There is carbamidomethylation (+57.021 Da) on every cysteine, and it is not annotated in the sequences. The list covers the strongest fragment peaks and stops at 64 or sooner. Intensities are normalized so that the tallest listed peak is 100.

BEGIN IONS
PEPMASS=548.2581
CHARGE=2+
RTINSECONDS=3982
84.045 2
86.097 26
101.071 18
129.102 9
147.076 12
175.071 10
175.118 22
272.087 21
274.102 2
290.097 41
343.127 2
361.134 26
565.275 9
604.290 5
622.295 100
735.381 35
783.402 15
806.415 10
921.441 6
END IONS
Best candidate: SSDALGTTMGR
Chance of being right: 99%
Formula: C42H74N14O18S; Calculated monoisotopic mass: 1094.5026 Da; Intensity explained: 88%; Bonds covered: 6 of 10; From protein: Flagellin (fliC, Q88ES5); Location: 21-31; Taxon: Pseudomonas putida; Measured neutral mass: 1094.502 Da; Order taken from the database: T7-G10
Annotation: 175.118 y1, 565.275 y5, 622.295 y6, 735.381 y7, 806.415 y8, 921.441 y9, 175.071 b2, 290.097 b3, 361.134 b4, 604.290 y6-H2O, 272.087 b3-H2O, 343.127 b4-H2O, 147.076 a2, 274.102 SDA internal, 86.097 imm(L/I)

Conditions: The sample comes from Pseudomonas putida KT2440. Recorded for this sample: strain: PaW85 (KT2440 isogenic); material: whole cells; genotype: rluA deletion; medium: M9 glucose + casamino acids; time: mid-log phase. Digestion enzyme: trypsin. The measurements were made on LTQ Orbitrap XL.